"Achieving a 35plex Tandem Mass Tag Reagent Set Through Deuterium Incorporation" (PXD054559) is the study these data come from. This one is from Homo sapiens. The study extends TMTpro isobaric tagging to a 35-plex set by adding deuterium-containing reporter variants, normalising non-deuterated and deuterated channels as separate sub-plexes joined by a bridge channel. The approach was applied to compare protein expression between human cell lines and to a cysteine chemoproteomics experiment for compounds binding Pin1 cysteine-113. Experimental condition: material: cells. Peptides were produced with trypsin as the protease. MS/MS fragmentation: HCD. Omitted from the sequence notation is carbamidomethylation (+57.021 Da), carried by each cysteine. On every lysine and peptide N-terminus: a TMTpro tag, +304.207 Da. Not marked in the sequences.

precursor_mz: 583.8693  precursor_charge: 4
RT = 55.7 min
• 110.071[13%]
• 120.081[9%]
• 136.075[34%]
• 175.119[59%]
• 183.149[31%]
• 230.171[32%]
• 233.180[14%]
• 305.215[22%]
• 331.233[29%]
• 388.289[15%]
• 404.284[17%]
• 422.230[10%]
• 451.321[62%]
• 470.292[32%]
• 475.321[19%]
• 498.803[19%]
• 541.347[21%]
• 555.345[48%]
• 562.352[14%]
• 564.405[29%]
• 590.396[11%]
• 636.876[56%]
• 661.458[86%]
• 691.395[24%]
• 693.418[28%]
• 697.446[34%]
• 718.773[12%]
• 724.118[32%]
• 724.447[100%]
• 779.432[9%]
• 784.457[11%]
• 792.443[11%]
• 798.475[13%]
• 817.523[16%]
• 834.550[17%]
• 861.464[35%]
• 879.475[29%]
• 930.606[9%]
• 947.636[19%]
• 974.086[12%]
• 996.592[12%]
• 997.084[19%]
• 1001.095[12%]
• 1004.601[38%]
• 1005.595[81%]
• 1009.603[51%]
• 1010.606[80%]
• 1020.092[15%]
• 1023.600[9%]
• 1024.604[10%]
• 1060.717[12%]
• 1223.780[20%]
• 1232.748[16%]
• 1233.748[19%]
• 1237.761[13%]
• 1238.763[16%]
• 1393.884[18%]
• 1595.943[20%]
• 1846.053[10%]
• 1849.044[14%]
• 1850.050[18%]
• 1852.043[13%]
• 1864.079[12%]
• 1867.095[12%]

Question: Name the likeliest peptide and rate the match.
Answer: KSDGIYIINLKR (0.99)

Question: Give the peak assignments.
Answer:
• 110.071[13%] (?)
• 120.081[9%] (?)
• 136.075[34%] (Y immonium)
• 175.119[59%] (y_1)
• 183.149[31%] (?)
• 230.171[32%] (?)
• 233.180[14%] (?)
• 305.215[22%] (tag ion)
• 331.233[29%] (?)
• 388.289[15%] (?)
• 404.284[17%] (?)
• 422.230[10%] (?)
• 451.321[62%] (?)
• 470.292[32%] (b_3++)
• 475.321[19%] (?)
• 498.803[19%] (b_4++)
• 541.347[21%] (?)
• 555.345[48%] (b_5++)
• 562.352[14%] (?)
• 564.405[29%] (?)
• 590.396[11%] (y_2-NH3)
• 636.876[56%] (b_6++)
• 661.458[86%] (?)
• 691.395[24%] (?)
• 693.418[28%] (b_7++)
• 697.446[34%] (y_9++)
• 718.773[12%] (?)
• 724.118[32%] (?)
• 724.447[100%] (?)
• 779.432[9%] (?)
• 784.457[11%] (?)
• 792.443[11%] (?)
• 798.475[13%] (y_11++)
• 817.523[16%] (y_4-NH3)
• 834.550[17%] (y_4)
• 861.464[35%] (?)
• 879.475[29%] (?)
• 930.606[9%] (y_5-NH3)
• 947.636[19%] (y_5)
• 974.086[12%] (?)
• 996.592[12%] (b_4)
• 997.084[19%] (?)
• 1001.095[12%] (?)
• 1004.601[38%] (?)
• 1005.595[81%] (?)
• 1009.603[51%] (?)
• 1010.606[80%] (?)
• 1020.092[15%] (?)
• 1023.600[9%] (?)
• 1024.604[10%] (?)
• 1060.717[12%] (y_6)
• 1223.780[20%] (y_7)
• 1232.748[16%] (?)
• 1233.748[19%] (?)
• 1237.761[13%] (?)
• 1238.763[16%] (?)
• 1393.884[18%] (y_9)
• 1595.943[20%] (y_11)
• 1846.053[10%] (?)
• 1849.044[14%] (?)
• 1850.050[18%] (?)
• 1852.043[13%] (?)
• 1864.079[12%] (?)
• 1867.095[12%] (?)

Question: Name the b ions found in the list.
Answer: b3, b4, b5, b6 and b7.

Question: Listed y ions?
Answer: y1, y4, y5, y6, y7, y9 and y11.